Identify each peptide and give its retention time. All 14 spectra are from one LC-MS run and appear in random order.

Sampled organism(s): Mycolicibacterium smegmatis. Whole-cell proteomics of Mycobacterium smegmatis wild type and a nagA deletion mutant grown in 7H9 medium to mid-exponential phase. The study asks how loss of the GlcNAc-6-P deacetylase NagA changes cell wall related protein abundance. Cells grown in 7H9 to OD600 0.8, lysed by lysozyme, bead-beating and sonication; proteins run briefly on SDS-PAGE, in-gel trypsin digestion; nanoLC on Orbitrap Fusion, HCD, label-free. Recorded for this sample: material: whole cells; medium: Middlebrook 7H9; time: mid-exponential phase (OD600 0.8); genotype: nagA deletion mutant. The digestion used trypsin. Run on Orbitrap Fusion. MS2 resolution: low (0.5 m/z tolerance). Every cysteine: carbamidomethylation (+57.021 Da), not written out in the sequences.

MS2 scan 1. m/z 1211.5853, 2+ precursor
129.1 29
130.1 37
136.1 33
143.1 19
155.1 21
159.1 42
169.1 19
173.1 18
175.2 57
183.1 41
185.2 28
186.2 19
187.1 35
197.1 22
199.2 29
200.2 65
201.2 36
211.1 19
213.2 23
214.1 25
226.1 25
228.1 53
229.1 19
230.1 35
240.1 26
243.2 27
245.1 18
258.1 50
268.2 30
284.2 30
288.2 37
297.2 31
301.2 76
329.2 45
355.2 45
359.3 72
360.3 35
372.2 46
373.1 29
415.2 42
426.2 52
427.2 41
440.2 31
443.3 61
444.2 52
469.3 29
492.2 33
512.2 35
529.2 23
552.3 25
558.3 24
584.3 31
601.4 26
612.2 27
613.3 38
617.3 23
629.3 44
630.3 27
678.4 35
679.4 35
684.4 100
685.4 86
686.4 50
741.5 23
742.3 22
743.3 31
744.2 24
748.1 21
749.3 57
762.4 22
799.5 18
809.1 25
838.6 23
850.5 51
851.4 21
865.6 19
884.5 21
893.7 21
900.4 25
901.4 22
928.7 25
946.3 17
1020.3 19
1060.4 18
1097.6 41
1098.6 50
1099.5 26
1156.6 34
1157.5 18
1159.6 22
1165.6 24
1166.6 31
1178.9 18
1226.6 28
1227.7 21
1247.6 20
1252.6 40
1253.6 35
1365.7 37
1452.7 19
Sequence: DNAAAWLGTAPEGAPSGGDPLDALR
Reliability: very strong
Other candidates: none found
Peak assignments:
159.1 immonium W
175.2 y1+
213.2 b2-NH3+
230.1 b2+
284.2 b3-NH3+
288.2 y2+
301.2 b3+
355.2 b4-NH3+
359.3 y3+
372.2 b4+
426.2 b5-NH3+
443.3 b5+
601.4 a6+
612.2 b6-NH3+
613.3 y13++
629.3 b6+
684.4 y6+
799.5 b8+ or y7+
838.6 y8-H2O+
900.4 b9+
1097.6 y11+
RT: 103.7 min

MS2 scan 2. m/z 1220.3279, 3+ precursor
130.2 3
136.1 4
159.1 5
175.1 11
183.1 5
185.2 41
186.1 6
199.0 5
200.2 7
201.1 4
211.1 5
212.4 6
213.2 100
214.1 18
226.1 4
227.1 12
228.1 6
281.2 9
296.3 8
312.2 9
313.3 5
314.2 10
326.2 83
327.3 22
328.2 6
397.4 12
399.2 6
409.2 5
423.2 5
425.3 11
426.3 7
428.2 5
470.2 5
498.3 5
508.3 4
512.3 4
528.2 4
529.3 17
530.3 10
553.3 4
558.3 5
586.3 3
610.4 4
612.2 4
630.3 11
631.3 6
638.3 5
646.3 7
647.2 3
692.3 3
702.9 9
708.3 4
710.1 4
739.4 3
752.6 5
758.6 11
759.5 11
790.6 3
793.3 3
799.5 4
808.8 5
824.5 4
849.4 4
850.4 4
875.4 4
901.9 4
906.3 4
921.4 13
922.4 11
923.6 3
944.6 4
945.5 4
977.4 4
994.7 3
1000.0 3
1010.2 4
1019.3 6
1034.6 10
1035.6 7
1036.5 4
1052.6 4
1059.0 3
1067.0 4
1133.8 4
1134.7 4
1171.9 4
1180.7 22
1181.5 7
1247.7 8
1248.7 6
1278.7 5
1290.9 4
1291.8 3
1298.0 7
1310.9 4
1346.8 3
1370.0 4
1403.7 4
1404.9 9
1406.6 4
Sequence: LVIVPESIAGSPDDLHALLVSEGVNVLYQTPSAVR
Reliability: very strong
Other candidates: none found
Peak assignments:
136.1 immonium Y
175.1 y1+
185.2 a2+
213.2 b2+
326.2 b3+
397.4 a4+
425.3 b4+
512.3 y5-NH3+
529.3 y5+
630.3 y6+
631.3 y6+ isotope
702.9 y13++
921.4 y8+
1034.6 y9+
1035.6 y9+ isotope
1247.7 y11+
1278.7 b13+
1346.8 y12+
1403.7 y13+
1404.9 y27++
RT: 106.1 min

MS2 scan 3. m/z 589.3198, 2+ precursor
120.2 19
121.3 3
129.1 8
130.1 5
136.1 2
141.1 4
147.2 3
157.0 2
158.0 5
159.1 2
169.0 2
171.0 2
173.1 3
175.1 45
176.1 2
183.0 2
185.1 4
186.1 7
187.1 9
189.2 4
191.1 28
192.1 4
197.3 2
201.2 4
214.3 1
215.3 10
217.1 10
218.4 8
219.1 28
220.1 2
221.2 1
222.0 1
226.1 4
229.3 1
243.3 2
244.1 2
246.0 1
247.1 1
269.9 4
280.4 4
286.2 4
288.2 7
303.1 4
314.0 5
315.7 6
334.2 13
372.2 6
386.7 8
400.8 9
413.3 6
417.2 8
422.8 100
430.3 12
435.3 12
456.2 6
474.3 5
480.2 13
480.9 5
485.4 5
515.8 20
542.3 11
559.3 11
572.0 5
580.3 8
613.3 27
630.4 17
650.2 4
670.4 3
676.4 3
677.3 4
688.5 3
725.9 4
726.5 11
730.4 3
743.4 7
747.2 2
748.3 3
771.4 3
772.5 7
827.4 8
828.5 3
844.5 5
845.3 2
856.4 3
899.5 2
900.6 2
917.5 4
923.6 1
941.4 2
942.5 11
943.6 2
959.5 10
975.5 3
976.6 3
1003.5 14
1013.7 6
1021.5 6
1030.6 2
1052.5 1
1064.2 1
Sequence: FADTLAEVRR
Reliability: very strong
Other candidates: none found
Peak assignments:
175.1 y1+
191.1 a2+
201.2 b2-H2O+
219.1 b2+
315.7 y5++
334.2 b3+
372.2 y6++
413.3 y3-NH3+
417.2 b4-H2O+
422.8 y7++
430.3 y3+
435.3 b4+
480.2 y8++
515.8 y9++
542.3 y4-NH3+
559.3 y4+
613.3 y5-NH3+
630.4 y5+
726.5 y6-NH3+
730.4 b7-H2O+
743.4 y6+
748.3 b7+
844.5 y7+
845.3 y7+ isotope
942.5 y8-NH3+
943.6 y8-NH3+ isotope
959.5 y8+
1003.5 b9+
1030.6 y9+
RT: 34.0 min

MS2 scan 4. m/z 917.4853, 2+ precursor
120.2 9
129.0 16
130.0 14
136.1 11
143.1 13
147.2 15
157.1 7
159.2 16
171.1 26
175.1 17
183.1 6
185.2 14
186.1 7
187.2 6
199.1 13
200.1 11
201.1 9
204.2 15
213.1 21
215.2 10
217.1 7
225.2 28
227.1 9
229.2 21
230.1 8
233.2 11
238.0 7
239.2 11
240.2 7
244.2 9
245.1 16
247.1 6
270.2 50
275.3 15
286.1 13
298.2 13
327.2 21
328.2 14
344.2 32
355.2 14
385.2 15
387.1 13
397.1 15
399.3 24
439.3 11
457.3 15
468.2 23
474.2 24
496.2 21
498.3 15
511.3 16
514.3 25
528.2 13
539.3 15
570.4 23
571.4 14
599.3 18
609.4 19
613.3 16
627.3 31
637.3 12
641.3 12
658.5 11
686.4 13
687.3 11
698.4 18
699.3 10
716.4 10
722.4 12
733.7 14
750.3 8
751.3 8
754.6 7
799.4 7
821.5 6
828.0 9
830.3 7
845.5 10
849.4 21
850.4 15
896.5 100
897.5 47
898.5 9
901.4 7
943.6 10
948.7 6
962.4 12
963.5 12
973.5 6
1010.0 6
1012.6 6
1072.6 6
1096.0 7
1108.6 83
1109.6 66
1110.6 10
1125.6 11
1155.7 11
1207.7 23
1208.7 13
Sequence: GLVEDIVPDPTGAFYLK
Reliability: very strong
Other candidates: none found
Peak assignments:
120.2 immonium F
136.1 immonium Y
143.1 a2+
147.2 y1+
171.1 b2+
270.2 b3+
399.3 b4+
496.2 b5-H2O+
514.3 b5+
570.4 y4+
599.3 a6+
609.4 b6-H2O+
627.3 b6+
641.3 y5+
698.4 y6+
699.3 y6+ isotope
799.4 y7+
896.5 y8+
897.5 y8+ isotope
1108.6 y10+
1109.6 y10+ isotope
1207.7 y11+
1208.7 y11+ isotope
RT: 104.0 min

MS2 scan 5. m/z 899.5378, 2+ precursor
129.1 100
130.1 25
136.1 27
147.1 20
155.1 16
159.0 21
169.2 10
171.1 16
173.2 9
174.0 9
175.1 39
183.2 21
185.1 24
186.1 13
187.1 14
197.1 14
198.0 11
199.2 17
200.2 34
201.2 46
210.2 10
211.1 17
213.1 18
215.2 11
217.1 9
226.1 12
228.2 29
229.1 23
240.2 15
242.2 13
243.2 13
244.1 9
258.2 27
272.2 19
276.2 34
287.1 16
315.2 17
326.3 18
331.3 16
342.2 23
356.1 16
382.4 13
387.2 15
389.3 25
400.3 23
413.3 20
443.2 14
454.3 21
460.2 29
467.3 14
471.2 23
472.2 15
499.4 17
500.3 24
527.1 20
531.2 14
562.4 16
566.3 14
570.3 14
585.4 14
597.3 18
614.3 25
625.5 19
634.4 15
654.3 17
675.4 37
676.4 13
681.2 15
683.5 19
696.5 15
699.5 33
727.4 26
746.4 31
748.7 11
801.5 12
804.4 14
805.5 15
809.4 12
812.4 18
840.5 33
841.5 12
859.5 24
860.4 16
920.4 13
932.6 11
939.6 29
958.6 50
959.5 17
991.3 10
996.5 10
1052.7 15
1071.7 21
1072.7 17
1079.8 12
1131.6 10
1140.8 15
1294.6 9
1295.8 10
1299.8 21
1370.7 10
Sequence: KVSLADLIVLAGSAAIEK
Reliability: very strong
Other candidates: none found
Peak assignments:
129.1 y1-H2O+
147.1 y1+
200.2 a2+
210.2 b2-H2O+
211.1 b2-NH3+
228.2 b2+
258.2 y2-H2O+
276.2 y2+
315.2 b3+
389.3 y3+
400.3 a4+
443.2 y4-NH3+
460.2 y4+
499.4 b5+
531.2 y5+
597.3 b6-NH3+
614.3 b6+
675.4 y7+
676.4 y7+ isotope
699.5 a7+
727.4 b7+
746.4 y8+
812.4 a8+
840.5 b8+
841.5 b8+ isotope
859.5 y9+
860.4 y9+ isotope
939.6 b9+
958.6 y10+
959.5 y10+ isotope
1052.7 b10+
1071.7 y11+
1072.7 y11+ isotope
1299.8 y13+
1370.7 y14+
RT: 104.1 min

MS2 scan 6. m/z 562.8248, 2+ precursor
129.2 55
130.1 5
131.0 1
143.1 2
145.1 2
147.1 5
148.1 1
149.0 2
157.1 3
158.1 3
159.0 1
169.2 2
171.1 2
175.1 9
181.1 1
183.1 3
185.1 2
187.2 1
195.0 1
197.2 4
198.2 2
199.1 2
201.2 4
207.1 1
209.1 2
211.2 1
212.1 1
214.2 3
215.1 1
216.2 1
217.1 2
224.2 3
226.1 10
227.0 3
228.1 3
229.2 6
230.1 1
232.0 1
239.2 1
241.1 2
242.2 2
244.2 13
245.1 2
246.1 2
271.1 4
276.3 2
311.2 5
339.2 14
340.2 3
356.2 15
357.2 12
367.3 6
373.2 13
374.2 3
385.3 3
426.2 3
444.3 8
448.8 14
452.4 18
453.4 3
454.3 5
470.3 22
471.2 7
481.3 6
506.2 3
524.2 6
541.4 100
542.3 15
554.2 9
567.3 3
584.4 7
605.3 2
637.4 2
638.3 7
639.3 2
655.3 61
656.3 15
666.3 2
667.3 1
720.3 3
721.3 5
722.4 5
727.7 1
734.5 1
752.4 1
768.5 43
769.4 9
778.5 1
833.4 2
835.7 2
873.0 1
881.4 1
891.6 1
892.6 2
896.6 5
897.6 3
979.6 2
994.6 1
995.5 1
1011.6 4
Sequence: LDKLNPAPTR
Reliability: very strong
Other candidates: none found
Peak assignments:
157.1 y1-H2O+
175.1 y1+
201.2 a2+
229.2 b2+
276.3 y2+
339.2 b3-H2O+
356.2 y3-NH3+
373.2 y3+
374.2 y3+ isotope
426.2 y4-H2O+
444.3 y4+
448.8 y8++
452.4 b4-H2O+
470.3 b4+
471.2 b4+ isotope
524.2 y5-NH3+
541.4 y5+
542.3 y5+ isotope
567.3 b5-NH3+
584.4 b5+
638.3 y6-NH3+
639.3 y6-NH3+ isotope
655.3 y6+
656.3 y6+ isotope
768.5 y7+
769.4 y7+ isotope
896.6 y8+
897.6 y8+ isotope
1011.6 y9+
RT: 23.5 min

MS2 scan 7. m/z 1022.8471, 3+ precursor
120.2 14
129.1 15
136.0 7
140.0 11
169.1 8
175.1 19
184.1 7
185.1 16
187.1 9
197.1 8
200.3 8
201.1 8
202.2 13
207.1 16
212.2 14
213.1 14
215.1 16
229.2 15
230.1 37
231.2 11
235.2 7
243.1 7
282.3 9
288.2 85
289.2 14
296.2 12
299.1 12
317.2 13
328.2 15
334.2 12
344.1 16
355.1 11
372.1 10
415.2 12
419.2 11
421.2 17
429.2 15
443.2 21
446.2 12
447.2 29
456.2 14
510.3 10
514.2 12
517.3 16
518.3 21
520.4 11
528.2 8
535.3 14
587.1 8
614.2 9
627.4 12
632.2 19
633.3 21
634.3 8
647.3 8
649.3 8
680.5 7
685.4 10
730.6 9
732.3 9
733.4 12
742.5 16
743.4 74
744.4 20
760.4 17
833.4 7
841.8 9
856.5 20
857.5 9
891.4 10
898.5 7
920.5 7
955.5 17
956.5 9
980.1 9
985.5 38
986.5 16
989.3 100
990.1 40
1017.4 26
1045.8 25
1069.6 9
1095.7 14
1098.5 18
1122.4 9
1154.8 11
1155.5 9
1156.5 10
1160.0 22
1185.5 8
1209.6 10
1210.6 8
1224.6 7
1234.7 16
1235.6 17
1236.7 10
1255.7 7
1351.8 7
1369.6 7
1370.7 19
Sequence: QTSFADVEVLPVVETTDHIEIPENDIR
Reliability: very strong
Other candidates: none found
Peak assignments:
120.2 immonium F
175.1 y1+
202.2 a2+ or y3++
230.1 b2+
288.2 y2+
299.1 b3-H2O+
317.2 b3+
446.2 b4-H2O+
447.2 b4-NH3+
517.3 y4+
518.3 y13+++ or b5-NH3+
535.3 b5+
632.2 b6-H2O+
633.3 b6-NH3+
634.3 b6-NH3+ isotope
743.4 y6+
744.4 y6+ isotope
856.5 y7+
857.5 y7+ isotope
980.1 y17-H2O++ or y26+++
985.5 y8+
986.5 y8+ isotope
989.3 y17++
1045.8 y18++
1098.5 y9+
1209.6 y21++
1235.6 y10+
1236.7 y10+ isotope
RT: 101.2 min

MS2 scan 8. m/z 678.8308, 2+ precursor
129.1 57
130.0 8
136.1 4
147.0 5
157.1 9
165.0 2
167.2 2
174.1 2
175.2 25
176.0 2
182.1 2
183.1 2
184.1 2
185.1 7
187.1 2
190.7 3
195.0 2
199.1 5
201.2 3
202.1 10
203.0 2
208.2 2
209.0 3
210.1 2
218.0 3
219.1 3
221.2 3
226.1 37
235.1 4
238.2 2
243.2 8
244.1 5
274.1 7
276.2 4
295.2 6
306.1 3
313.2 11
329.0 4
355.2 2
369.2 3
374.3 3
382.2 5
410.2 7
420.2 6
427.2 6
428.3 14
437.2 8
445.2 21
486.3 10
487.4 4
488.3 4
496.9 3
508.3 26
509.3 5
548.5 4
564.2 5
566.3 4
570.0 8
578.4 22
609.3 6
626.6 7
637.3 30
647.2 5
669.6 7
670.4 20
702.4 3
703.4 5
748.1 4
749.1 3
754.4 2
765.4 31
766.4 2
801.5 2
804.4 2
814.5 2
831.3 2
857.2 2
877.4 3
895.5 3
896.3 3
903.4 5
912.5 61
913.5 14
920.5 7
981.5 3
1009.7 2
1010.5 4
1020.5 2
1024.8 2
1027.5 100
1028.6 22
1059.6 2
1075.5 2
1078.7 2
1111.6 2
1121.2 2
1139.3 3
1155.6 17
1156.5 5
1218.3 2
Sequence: SNKDFQEAYVR
Reliability: very strong
Other candidates: none found
Peak assignments:
136.1 immonium Y
157.1 y1-H2O+
174.1 a2+
175.2 y1+
184.1 b2-H2O+
185.1 b2-NH3+
202.1 b2+
274.1 y2+
313.2 b3-NH3+
420.2 y3-NH3+
427.2 b4-H2O+
428.3 b4-NH3+
437.2 y3+
445.2 b4+
508.3 y4+
509.3 y4+ isotope
578.4 y9++
637.3 y5+
702.4 b6-H2O+
703.4 b6-NH3+
765.4 y6+
766.4 y6+ isotope
831.3 b7-H2O+
895.5 y7-NH3+
903.4 b8-NH3+
912.5 y7+
913.5 y7+ isotope
920.5 b8+
1010.5 y8-NH3+
1027.5 y8+
1028.6 y8+ isotope
1155.6 y9+
1156.5 y9+ isotope
RT: 27.7 min

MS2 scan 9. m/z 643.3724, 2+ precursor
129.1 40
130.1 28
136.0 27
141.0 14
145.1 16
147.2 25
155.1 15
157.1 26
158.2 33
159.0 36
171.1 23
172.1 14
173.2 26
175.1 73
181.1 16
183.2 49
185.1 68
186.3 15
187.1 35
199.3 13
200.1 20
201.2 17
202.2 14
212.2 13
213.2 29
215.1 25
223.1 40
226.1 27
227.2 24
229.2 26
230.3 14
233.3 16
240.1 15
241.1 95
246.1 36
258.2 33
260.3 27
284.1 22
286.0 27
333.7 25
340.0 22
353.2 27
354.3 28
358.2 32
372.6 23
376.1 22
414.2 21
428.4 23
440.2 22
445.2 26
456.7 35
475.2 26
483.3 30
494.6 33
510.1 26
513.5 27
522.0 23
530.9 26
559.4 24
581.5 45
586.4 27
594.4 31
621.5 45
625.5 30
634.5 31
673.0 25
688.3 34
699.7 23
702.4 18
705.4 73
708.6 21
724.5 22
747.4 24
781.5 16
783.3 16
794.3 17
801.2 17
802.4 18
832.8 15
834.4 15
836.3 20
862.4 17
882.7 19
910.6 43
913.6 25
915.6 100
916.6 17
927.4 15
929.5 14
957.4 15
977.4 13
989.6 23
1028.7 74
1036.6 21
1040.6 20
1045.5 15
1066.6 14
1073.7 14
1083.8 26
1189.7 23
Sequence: TRLPLPYAQAR
Reliability: very strong
Other candidates: none found
Peak assignments:
136.0 immonium Y
157.1 y1-H2O+
175.1 y1+
229.2 y2-NH3+
240.1 b2-H2O+
241.1 b2-NH3+
246.1 y2+
258.2 b2+
353.2 b3-H2O+ or y6++
354.3 b3-NH3+
445.2 y4+
581.5 b5+
634.5 precursor-H2O++
705.4 y6+
915.6 y8+
916.6 y8+ isotope
1028.7 y9+
1040.6 b9+
RT: 39.1 min

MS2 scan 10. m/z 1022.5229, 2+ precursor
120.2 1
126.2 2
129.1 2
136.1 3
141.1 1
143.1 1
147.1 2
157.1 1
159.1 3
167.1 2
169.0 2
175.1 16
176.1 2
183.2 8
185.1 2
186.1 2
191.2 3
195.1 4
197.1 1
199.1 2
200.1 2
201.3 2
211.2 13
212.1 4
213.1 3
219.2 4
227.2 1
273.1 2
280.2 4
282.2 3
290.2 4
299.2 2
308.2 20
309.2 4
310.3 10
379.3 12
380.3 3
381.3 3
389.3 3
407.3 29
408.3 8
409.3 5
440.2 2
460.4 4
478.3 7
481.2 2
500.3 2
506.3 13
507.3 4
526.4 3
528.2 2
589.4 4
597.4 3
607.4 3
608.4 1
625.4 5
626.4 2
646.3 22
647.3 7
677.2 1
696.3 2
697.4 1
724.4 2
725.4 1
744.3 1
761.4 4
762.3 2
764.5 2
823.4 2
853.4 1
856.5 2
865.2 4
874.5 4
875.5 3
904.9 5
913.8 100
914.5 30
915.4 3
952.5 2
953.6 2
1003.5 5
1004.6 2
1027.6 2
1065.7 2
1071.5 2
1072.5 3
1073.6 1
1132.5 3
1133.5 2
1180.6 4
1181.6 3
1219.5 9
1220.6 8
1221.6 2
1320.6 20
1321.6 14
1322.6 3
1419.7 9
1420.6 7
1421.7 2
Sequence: FAPPLVVTSEEIDWAVDR
Reliability: very strong
Other candidates: none found
Peak assignments:
159.1 immonium W
175.1 y1+
191.2 a2+
219.2 b2+
290.2 y2+
299.2 b3-NH3+
389.3 y3+
460.4 y4+
526.4 b5+
597.4 a6+
607.4 b6-H2O+
625.4 b6+
626.4 b6+ isotope
646.3 y5+
647.3 y5+ isotope
724.4 b7+
761.4 y6+
762.3 y6+ isotope
874.5 y7+
875.5 y7+ isotope
913.8 y16++
1003.5 y8+
1004.6 y8+ isotope
1132.5 y9+
1133.5 y9+ isotope
1219.5 y10+
1220.6 y10+ isotope
1320.6 y11+
1321.6 y11+ isotope
1419.7 y12+
1420.6 y12+ isotope
RT: 104.8 min

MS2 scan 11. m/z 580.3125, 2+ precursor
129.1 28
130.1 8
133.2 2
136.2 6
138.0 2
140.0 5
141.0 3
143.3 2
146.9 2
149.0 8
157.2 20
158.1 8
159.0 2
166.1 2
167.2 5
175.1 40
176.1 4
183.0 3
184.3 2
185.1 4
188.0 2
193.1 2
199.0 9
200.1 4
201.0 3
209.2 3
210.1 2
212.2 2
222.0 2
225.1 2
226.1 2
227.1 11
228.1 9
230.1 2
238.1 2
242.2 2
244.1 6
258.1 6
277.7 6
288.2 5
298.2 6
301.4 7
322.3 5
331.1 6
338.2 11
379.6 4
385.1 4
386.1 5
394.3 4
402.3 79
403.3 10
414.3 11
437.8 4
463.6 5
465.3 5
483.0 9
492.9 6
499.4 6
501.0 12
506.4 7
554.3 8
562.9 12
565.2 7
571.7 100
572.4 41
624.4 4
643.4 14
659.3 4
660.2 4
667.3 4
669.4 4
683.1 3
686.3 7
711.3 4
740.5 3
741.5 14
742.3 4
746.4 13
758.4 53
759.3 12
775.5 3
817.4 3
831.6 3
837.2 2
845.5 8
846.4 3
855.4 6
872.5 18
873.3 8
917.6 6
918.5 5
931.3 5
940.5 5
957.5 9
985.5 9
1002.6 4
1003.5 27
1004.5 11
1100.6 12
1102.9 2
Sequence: RSAVSAADNLR
Reliability: very strong
Other candidates: none found
Peak assignments:
129.1 a1+
157.2 y1-H2O+
175.1 y1+
226.1 b2-H2O+
227.1 b2-NH3+
244.1 b2+
288.2 y2+
298.2 b3-NH3+
402.3 y3+
403.3 y3+ isotope
414.3 b4+
554.3 b6-H2O+
571.7 precursor-H2O++
572.4 b6+
643.4 b7+
659.3 y6+
741.5 b8-NH3+
742.3 b8-NH3+ isotope
746.4 y7+
758.4 b8+
759.3 b8+ isotope
845.5 y8+
846.4 y8+ isotope
855.4 b9-NH3+
872.5 b9+
957.5 a10+
985.5 b10+
1003.5 y10+
1004.5 y10+ isotope
RT: 22.8 min

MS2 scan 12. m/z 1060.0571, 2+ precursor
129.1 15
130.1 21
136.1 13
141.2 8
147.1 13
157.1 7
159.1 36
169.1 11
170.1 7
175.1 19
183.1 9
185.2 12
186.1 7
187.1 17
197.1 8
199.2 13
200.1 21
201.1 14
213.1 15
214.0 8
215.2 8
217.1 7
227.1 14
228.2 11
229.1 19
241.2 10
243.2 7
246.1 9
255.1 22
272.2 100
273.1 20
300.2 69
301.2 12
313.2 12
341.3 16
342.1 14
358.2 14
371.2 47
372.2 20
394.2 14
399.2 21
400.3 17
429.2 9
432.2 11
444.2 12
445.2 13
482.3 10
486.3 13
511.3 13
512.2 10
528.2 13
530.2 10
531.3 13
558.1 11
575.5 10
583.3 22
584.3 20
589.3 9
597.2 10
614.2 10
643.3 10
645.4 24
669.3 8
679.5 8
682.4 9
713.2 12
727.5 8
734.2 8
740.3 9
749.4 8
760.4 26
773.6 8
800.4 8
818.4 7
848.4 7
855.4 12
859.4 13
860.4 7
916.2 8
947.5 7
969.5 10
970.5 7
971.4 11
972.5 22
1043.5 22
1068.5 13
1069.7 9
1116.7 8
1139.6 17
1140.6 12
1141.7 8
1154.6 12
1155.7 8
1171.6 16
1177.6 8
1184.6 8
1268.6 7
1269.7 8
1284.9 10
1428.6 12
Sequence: WIVEYGSLQALVDNVDAVK
Reliability: very strong
Other candidates: none found
Peak assignments:
129.1 y1-H2O+
130.1 y1-NH3+
136.1 immonium Y
147.1 y1+
229.1 y2-NH3+
246.1 y2+
272.2 a2+
300.2 b2+
371.2 a3+
399.2 b3+
432.2 y4+
528.2 b4+
531.3 y5+
645.4 y6+
760.4 y7+
818.4 b7-NH3+
859.4 y8+
860.4 y8+ isotope
972.5 y9+
1043.5 y10+
1154.6 y11-NH3+
1155.7 y11-NH3+ isotope
1171.6 y11+
1428.6 y14+
RT: 106.2 min

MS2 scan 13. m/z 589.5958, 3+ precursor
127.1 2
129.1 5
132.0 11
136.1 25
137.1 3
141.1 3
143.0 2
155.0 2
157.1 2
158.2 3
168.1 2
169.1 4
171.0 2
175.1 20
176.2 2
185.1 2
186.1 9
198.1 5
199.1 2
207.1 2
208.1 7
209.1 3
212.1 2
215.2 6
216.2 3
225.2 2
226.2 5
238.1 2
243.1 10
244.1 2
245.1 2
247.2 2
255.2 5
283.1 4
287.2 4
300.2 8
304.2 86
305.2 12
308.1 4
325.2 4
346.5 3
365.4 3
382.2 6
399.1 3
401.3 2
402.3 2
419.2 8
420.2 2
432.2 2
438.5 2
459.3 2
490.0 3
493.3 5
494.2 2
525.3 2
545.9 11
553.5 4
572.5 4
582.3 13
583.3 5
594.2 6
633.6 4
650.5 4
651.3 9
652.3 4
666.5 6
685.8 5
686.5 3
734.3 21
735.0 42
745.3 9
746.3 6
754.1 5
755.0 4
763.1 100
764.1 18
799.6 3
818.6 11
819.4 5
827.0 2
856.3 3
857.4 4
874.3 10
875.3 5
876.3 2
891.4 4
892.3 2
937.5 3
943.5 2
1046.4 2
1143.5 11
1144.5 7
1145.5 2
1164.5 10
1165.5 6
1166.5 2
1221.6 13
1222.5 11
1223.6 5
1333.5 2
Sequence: GGQGPARPGDEYYDER
Reliability: very strong
Other candidates: none found
Peak assignments:
136.1 immonium Y
175.1 y1+
215.2 a3+
243.1 b3+
283.1 b4-NH3+
300.2 b4+
304.2 y2+
401.3 y3-H2O+
419.2 y3+
420.2 y3+ isotope
582.3 y4+
583.3 y4+ isotope
650.5 y10++
685.8 y11++
734.3 y12++
745.3 y5+
763.1 y13++
827.0 y14++
856.3 y6-H2O+
874.3 y6+
875.3 y6+ isotope
1046.4 y8+
1143.5 y9+
1144.5 y9+ isotope
RT: 25.7 min

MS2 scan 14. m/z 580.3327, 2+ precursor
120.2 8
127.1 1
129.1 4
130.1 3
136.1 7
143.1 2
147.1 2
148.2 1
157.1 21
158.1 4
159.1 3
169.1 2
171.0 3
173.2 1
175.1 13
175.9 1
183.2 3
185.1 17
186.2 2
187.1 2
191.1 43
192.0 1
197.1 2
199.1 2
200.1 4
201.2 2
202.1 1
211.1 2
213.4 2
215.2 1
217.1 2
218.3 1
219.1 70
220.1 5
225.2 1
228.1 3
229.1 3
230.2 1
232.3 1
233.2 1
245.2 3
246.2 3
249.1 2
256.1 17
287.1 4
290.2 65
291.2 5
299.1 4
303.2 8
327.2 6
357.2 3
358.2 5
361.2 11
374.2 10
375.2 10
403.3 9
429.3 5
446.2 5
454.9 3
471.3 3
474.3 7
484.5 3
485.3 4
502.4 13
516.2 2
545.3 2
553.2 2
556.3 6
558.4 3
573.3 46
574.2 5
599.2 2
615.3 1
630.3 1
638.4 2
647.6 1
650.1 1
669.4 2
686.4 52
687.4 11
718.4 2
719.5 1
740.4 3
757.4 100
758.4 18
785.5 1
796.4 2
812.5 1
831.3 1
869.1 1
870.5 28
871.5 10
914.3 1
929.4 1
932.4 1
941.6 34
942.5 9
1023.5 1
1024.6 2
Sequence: AFAIALAQAGAR
Reliability: very strong
Other candidates: none found
Peak assignments:
120.2 immonium F
157.1 y1-H2O+
175.1 y1+
191.1 a2+
219.1 b2+
228.1 y2-H2O+
229.1 y2-NH3+
246.2 y2+
287.1 y6++
290.2 b3+
303.2 y3+
357.2 y4-NH3+
374.2 y4+
403.3 b4+
446.2 a5+
471.3 y10++
474.3 b5+
485.3 y5-NH3+
502.4 y5+
556.3 y6-NH3+
573.3 y6+
574.2 y6+ isotope
669.4 y7-NH3+
686.4 y7+
687.4 y7+ isotope
740.4 y8-NH3+
757.4 y8+
758.4 y8+ isotope
870.5 y9+
871.5 y9+ isotope
941.6 y10+
942.5 y10+ isotope
RT: 59.4 min